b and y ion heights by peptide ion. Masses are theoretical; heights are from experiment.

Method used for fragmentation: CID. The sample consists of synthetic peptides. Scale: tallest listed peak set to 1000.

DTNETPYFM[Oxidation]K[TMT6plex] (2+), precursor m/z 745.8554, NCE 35
930.496  1000 [y5]
561.215  360 [b5]
376.276  220 [y1]
670.380  200 [y3]
1031.543  190 [y6]
516.275  120 [y6²⁺]
460.167  90 [b4]
523.311  90 [y2]
637.818  90 [y8²⁺]
465.751  80 [y5²⁺]
1115.435  80 [b9]
658.268  70 [b6]
688.342  50 [y9²⁺]
968.400  50 [b8]
331.125  30 [b3]
580.797  30 [y7²⁺]
821.331  30 [b7]
833.443  30 [y4]
1160.586  20 [y7]

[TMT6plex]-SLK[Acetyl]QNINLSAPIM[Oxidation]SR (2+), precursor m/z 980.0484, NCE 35
1340.774  1000 [b10]
619.323  840 [y5]
955.577  800 [b6]
1182.704  760 [b8]
690.360  460 [y6]
600.392  450 [b3]
842.493  450 [b5]
777.392  440 [y7]
1069.620  420 [b7]
728.450  400 [b4]
1359.705  290 [y12]
317.202  270 [b1]
1269.736  270 [b9]
1004.519  230 [y9]
430.286  160 [b2]
1529.810  140 [y13]
890.476  130 [y8]
559.305  120 [y10²⁺]
1117.603  120 [y10]
1231.646  110 [y11]
1550.910  100 [b12]
635.372  60 [b9²⁺]
849.477  60 [b13²⁺]
502.763  40 [y9²⁺]
1437.826  40 [b11]
409.186  30 [y3]
535.314  20 [b7²⁺]
591.856  20 [b8²⁺]
765.409  20 [y13²⁺]
1642.895  20 [y14]
522.270  10 [y4]

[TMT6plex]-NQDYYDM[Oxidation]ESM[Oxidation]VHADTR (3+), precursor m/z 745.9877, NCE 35
980.898  1000 [b14²⁺]
276.167  350 [y2]
587.299  120 [b3]
599.290  120 [y5]
1028.452  120 [b6]
887.866  100 [b12²⁺]
698.358  70 [y6]
913.425  70 [b5]
462.231  50 [y4]
604.755  50 [y10²⁺]
750.362  50 [b4]
923.385  50 [b13²⁺]
825.332  40 [y13²⁺]
845.393  30 [y7]
932.425  30 [y8]
1304.530  30 [b8]
300.148  20 [y5²⁺]
391.194  20 [y3]
466.716  20 [y8²⁺]
662.269  20 [y11²⁺]
344.213  10 [b1]
472.272  10 [b2]
531.238  10 [y9²⁺]
1031.422  10 [b15²⁺]
1061.468  10 [y9]

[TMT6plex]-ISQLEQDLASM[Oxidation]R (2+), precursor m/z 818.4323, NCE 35
1043.557  1000 [b7]
593.308  600 [y5]
800.472  300 [b5]
343.254  200 [b1]
1293.610  200 [y11]
558.345  100 [b3]
671.429  100 [b4]
836.393  100 [y7]
1227.678  100 [b9]

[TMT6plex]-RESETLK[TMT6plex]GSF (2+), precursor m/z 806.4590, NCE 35
651.893  1000 [b7²⁺]
881.529  844 [y6]
731.389  698 [b4]
723.919  667 [b9²⁺]
680.403  604 [b8²⁺]
1226.647  479 [y9]
1097.604  469 [y8]
667.398  448 [y4]
386.271  344 [b1]
780.482  292 [y5]
945.520  198 [b6]
515.314  177 [b2]
602.346  156 [b3]
1010.572  125 [y7]
613.827  62 [y9²⁺]
832.436  62 [b5]
473.264  10 [b6²⁺]
549.306  10 [y8²⁺]
1302.778  10 [b7]

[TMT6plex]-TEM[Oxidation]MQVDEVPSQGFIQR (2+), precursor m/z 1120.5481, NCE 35
932.495  1000 [y8]
1160.606  850 [y10]
1080.490  670 [b7]
1308.601  630 [b9]
1031.563  350 [y9]
1275.633  260 [y11]
1209.533  240 [b8]
965.463  150 [b6]
460.260  120 [b2]
866.395  110 [b5]
1374.701  110 [y12]
1502.760  90 [y13]
620.352  80 [y5]
835.442  60 [y7]
1633.800  60 [y14]
607.296  50 [b3]
748.410  50 [y6]
1780.836  50 [y15]
738.336  40 [b4]
1909.878  40 [y16]
563.330  30 [y4]
1620.745  30 [b12]
416.262  20 [y3]
817.404  20 [y14²⁺]
1492.686  20 [b11]
1937.919  20 [b15]
890.921  10 [y15²⁺]
955.443  10 [y16²⁺]

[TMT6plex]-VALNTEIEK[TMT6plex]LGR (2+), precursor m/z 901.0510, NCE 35
1472.863  1000 [y11]
702.482  829 [y4]
1288.742  695 [y9]
857.493  683 [b6]
1099.620  646 [b8]
944.609  598 [y6]
329.239  512 [b1]
1401.826  500 [y10]
813.995  451 [b11²⁺]
1174.699  415 [y8]
513.360  402 [b3]
627.403  402 [b4]
831.525  390 [y5]
400.276  366 [b2]
728.450  329 [b5]
1626.983  317 [b11]
736.935  305 [y11²⁺]
1073.652  219 [y7]
785.484  207 [b10²⁺]
970.577  195 [b7]
644.875  159 [y9²⁺]
728.942  134 [b9²⁺]
1456.878  122 [b9]
701.417  110 [y10²⁺]
345.224  85 [y3]
1569.962  85 [b10]
472.808  61 [y6²⁺]
587.853  37 [y8²⁺]

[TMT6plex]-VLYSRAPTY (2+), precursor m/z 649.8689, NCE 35
970.499  1000 [y8]
424.763  710 [b5²⁺]
329.239  560 [b1]
857.415  500 [y7]
559.332  450 [b8²⁺]
442.323  400 [b2]
460.282  370 [b6²⁺]
605.386  300 [b3]
380.182  260 [y3]
694.352  230 [y6]
451.219  220 [y4]
848.519  130 [b5]
692.418  120 [b4]
283.129  80 [y2]
508.808  70 [b7²⁺]
607.320  70 [y5]
919.556  70 [b6]
485.753  10 [y8²⁺]
1117.657  10 [b8]

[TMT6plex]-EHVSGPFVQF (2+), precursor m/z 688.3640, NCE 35
605.825  1000 [b9²⁺]
541.795  250 [b8²⁺]
492.261  210 [b7²⁺]
1082.583  180 [b8]
595.340  90 [b3]
983.515  70 [b7]
637.334  60 [y5]
294.145  40 [y2]
739.394  40 [b5]
418.727  30 [b6²⁺]
496.272  30 [b2]
682.372  30 [b4]
781.388  30 [y7]
359.213  20 [b1]
393.213  20 [y3]
540.282  20 [y4]
880.456  20 [y8]
836.446  10 [b6]
1017.515  10 [y9]

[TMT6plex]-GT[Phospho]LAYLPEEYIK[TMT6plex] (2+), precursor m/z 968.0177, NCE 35
928.474  1000 [b6]
1007.561  650 [y6]
1120.645  300 [y7]
1283.612  270 [b9]
1467.830  260 [y10]
652.327  220 [b4]
815.390  210 [b5]
910.508  200 [y5]
1354.746  160 [y9]
376.276  90 [y1]
781.466  70 [y4]
468.206  60 [b2]
489.360  40 [y2]
581.290  30 [b3]
1559.760  30 [b11]
1154.570  20 [b8]
287.192  10 [b1]
1446.676  10 [b10]

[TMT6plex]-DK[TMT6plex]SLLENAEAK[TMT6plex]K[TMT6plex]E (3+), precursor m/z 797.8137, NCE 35
765.432  1000 [b10²⁺]
467.310  90 [y4²⁺]
624.372  90 [y7²⁺]
572.853  70 [b6²⁺]
745.435  70 [y9²⁺]
1024.122  70 [y12²⁺]
345.197  60 [b1]
629.874  60 [b7²⁺]
729.914  60 [b9²⁺]
665.393  50 [b8²⁺]
789.487  50 [b3]
944.061  50 [b11²⁺]
1144.698  50 [b6]
933.613  40 [y4]
505.318  30 [y2]
508.331  30 [b5²⁺]
567.350  30 [y6²⁺]
702.455  30 [b2]
1015.655  30 [b5]
1062.656  30 [y5]
431.792  20 [y3²⁺]
531.832  20 [y5²⁺]
688.893  20 [y8²⁺]
845.493  20 [y11²⁺]
862.576  20 [y3]
902.571  20 [b4]
1247.736  20 [y7]
1376.779  20 [y8]
1458.820  20 [b9]
451.789  10 [b4²⁺]
1122.690  10 [b12²⁺]
1133.693  10 [y6]
1258.741  10 [b7]
1329.778  10 [b8]